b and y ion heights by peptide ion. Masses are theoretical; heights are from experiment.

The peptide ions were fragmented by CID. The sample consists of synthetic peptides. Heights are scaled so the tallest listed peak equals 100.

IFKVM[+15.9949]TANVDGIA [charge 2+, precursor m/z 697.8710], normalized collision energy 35
260.160; 2 y3
261.160; 5 b2
375.187; 7 y4
389.255; 7 b3
461.247; 2 b8 2+
474.256; 5 y5
488.323; 14 b4
510.781; 2 b9 2+
567.795; 3 y11 2+
568.294; 14 b10 2+
588.299; 38 y6
596.805; 34 b11 2+
635.359; 64 b5
641.329; 7 y12 2+
653.347; 100 b12 2+
659.336; 9 y7
736.406; 19 b6
760.384; 21 y8
807.443; 36 b7
907.419; 12 y9
921.486; 19 b8
1006.487; 19 y10
1020.555; 31 b9
1134.582; 14 y11
1135.582; 28 b10
1192.603; 29 b11

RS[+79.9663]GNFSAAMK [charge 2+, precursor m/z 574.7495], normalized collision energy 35
278.153; 58 y2
321.623; 2 b5 2+
324.107; 52 b2
327.668; 1 y6 2+
349.190; 37 y3
365.139; 2 b6 2+
381.128; 3 b3
400.658; 11 b7 2+
413.200; 7 y8 2+
420.228; 35 y4
436.177; 31 b8 2+
495.171; 16 b4
496.699; 10 y9 2+
501.697; 19 b9 2+
507.260; 35 y5
642.240; 24 b5
654.328; 15 y6
729.272; 5 b6
768.371; 11 y7
800.309; 21 b7
825.392; 70 y8
871.346; 100 b8
992.391; 11 y9
1002.386; 89 b9

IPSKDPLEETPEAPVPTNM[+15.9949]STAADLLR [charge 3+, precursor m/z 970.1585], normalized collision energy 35
298.176; 2 b3
401.287; 6 y3
516.314; 3 y4
541.298; 2 b5
554.277; 2 y10 2+
555.787; 1 b10 2+
587.351; 5 y5
604.801; 1 y11 2+
653.327; 100 y12 2+
658.388; 4 y6
668.835; 1 b12 2+
702.861; 1 y13 2+
704.354; 7 b13 2+
751.435; 35 b7
752.880; 7 b14 2+
759.436; 5 y7
786.906; 11 y15 2+
802.414; 32 b15 2+
846.468; 8 y8
880.477; 5 b8
899.954; 42 y17 2+
901.465; 12 b17 2+
958.486; 5 b18 2+
993.503; 5 y9
1009.520; 7 b9
1032.004; 1 b19 2+
1079.520; 3 y20 2+
1107.546; 5 y10
1110.568; 23 b10
1126.044; 2 b21 2+
1161.562; 2 b22 2+
1184.589; 6 y22 2+
1197.081; 3 b23 2+
1207.620; 1 b11
1208.594; 3 y11
1242.102; 4 y23 2+
1254.594; 5 b24 2+
1305.647; 71 y12
1306.150; 37 y24 2+
1311.136; 2 b25 2+
1336.663; 6 b12
1367.678; 2 b26 2+
1404.715; 2 y13
1407.700; 22 b13
1501.768; 13 y14
1603.821; 30 b15

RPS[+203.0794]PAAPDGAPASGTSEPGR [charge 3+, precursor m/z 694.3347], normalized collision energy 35
272.640; 2 b3 2+
329.193; 19 y3
395.688; 2 y8 2+
440.730; 2 b7 2+
458.236; 14 y4
479.733; 100 y10 2+
498.243; 2 b8 2+
515.252; 2 y11 2+
526.754; 7 b9 2+
544.273; 4 b3
545.268; 16 y5
562.273; 31 b10 2+
601.276; 3 y13 2+
610.799; 7 b11 2+
641.325; 2 b4
646.315; 28 y6
649.802; 34 y14 2+
685.321; 31 y15 2+
703.337; 22 y7
712.362; 2 b5
718.344; 3 b14 2+
768.868; 4 b15 2+
769.366; 5 y17 2+
783.400; 20 b6
790.369; 20 y8
812.384; 8 b16 2+
861.406; 4 y9
876.905; 26 b17 2+
925.432; 2 b18 2+
958.459; 55 y10
995.479; 3 b8
1029.496; 1 y11
1052.501; 1 b9
1086.517; 1 y12
1123.538; 63 b10

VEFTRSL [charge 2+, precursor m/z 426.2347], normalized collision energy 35
229.118; 49 b2
312.179; 2 y5 2+
360.687; 2 b6 2+
375.235; 3 y3
376.187; 5 b3
376.701; 1 y6 2+
476.283; 11 y4
477.234; 3 b4
623.351; 100 y5
633.336; 2 b5
720.367; 2 b6
752.394; 5 y6

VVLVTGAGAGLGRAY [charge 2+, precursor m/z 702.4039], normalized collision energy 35
253.118; 5 y2
312.228; 8 b3
409.219; 11 y3
411.297; 8 b4
466.241; 27 y4
497.259; 2 y11 2+
512.344; 12 b5
546.793; 2 y12 2+
569.366; 4 b6
576.348; 93 b13 2+
579.325; 7 y5
603.336; 23 y13 2+
611.867; 100 b14 2+
636.346; 24 y6
640.403; 17 b7
707.383; 6 y7
764.405; 25 y8
768.461; 17 b9
825.483; 8 b10
835.442; 8 y9
892.464; 24 y10
938.567; 21 b11
993.511; 27 y11
995.588; 11 b12
1092.580; 9 y12
1151.690; 27 b13
1205.664; 7 y13
1222.727; 6 b14

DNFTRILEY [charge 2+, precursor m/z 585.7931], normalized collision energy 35
182.081; 29 y1
230.077; 10 b2
311.124; 25 y2
374.193; 2 b6 2+
377.146; 6 b3
424.208; 14 y3
430.735; 5 b7 2+
471.258; 5 y7 2+
478.193; 12 b4
495.256; 79 b8 2+
528.280; 2 y8 2+
537.292; 12 y4
634.294; 18 b5
693.393; 9 y5
747.378; 26 b6
794.441; 19 y6
860.462; 100 b7
941.509; 14 y7
989.505; 92 b8

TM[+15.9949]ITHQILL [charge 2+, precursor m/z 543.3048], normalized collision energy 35
245.186; 13 y2
249.090; 1 b2
362.174; 1 b3
364.673; 1 b6 2+
421.215; 22 b7 2+
463.222; 1 b4
477.758; 100 b8 2+
486.329; 3 y4
600.281; 1 b5
724.435; 2 y6
728.340; 2 b6
837.519; 3 y7
841.424; 35 b7
954.508; 9 b8

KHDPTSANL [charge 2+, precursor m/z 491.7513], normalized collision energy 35
246.145; 14 y2
266.161; 14 b2
317.182; 2 y3
369.182; 7 b7 2+
381.188; 41 b3
404.214; 6 y4
426.204; 100 b8 2+
427.704; 14 y8 2+
478.241; 1 b4
505.262; 2 y5
579.289; 5 b5
602.314; 54 y6
666.321; 6 b6
717.341; 20 y7
737.358; 30 b7
851.401; 6 b8
854.400; 2 y8

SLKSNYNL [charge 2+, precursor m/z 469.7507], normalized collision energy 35
201.123; 29 b2
246.145; 23 y2
329.218; 17 b3
347.182; 4 b6 2+
404.203; 100 b7 2+
409.208; 6 y3
426.235; 2 y7 2+
530.293; 8 b5
610.283; 10 y5
693.357; 46 b6
738.378; 62 y6
807.400; 48 b7

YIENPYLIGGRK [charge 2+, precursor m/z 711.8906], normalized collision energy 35
277.155; 18 b2
360.235; 4 y3
403.748; 2 y7 2+
406.197; 9 b3
417.257; 46 y4
452.274; 9 y8 2+
509.296; 31 y9 2+
520.240; 13 b4
530.341; 30 y5
573.817; 46 y10 2+
617.293; 3 b5
630.359; 9 y11 2+
638.838; 2 b11 2+
643.425; 19 y6
780.356; 6 b6
806.488; 10 y7
893.440; 10 b7
903.541; 100 y8
1006.524; 9 b8
1017.584; 34 y9
1146.627; 35 y10
1276.668; 4 b11

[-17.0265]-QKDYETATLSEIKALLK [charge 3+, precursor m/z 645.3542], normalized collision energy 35
187.144; 1 y3 2+
222.663; 12 y4 2+
240.134; 20 b2
260.197; 9 y2
286.710; 1 y5 2+
324.137; 1 b5 2+
343.252; 10 y6 2+
355.161; 22 b3
373.281; 6 y3
374.661; 2 b6 2+
410.180; 1 b7 2+
444.318; 27 y4
451.289; 24 y8 2+
460.703; 5 b8 2+
507.832; 13 y9 2+
517.245; 2 b9 2+
518.225; 25 b4
558.355; 21 y10 2+
560.761; 5 b10 2+
572.413; 30 y5
593.874; 21 y11 2+
625.283; 2 b11 2+
647.267; 4 b5
681.825; 2 b12 2+
685.497; 37 y6
708.919; 57 y13 2+
748.315; 9 b6
781.391; 18 b14 2+
790.451; 86 y14 2+
814.540; 33 y7
819.352; 14 b7
837.933; 4 b15 2+
847.964; 100 y15 2+
894.475; 6 b16 2+
901.572; 87 y8
920.400; 15 b8
1014.656; 19 y9
1033.484; 8 b9
1115.703; 13 y10
1120.516; 2 b10
1186.741; 4 y11
1249.558; 5 b11
1287.788; 2 y12
1362.642; 4 b12